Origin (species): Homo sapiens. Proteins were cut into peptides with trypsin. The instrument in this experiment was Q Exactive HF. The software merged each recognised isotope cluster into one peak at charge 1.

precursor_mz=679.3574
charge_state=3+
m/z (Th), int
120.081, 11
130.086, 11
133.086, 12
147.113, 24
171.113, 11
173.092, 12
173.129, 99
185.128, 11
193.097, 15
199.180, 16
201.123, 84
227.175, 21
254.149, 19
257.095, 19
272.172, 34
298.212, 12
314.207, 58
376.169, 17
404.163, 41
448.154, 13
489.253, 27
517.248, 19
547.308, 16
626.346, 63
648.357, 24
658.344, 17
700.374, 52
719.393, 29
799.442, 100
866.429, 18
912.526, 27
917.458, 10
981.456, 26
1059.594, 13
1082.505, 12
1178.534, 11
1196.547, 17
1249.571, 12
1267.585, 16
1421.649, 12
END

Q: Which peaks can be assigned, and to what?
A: y1 147.11 | y5 547.31 | y6 648.36 | y7 719.39 | y8 866.43 | y9 981.46 | y10 1082.51 | y11 1196.55 | y12 1267.59 | b2 201.12 | b3 314.21 | y1-17 130.09 | y9-64 917.46 | y11-18 1178.53 | y12-18 1249.57 | y14-18 1421.65 | a2 173.13 | int. AV 171.11 | int. TA 173.09 | int. LA 185.13 | int. II-28 199.18 | int. II 227.18 | int. ILA 298.21

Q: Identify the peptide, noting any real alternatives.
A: SIILAVTAANTDM[Oxidation]ATSEALK
Estimated confidence: 0.99
Close rivals: none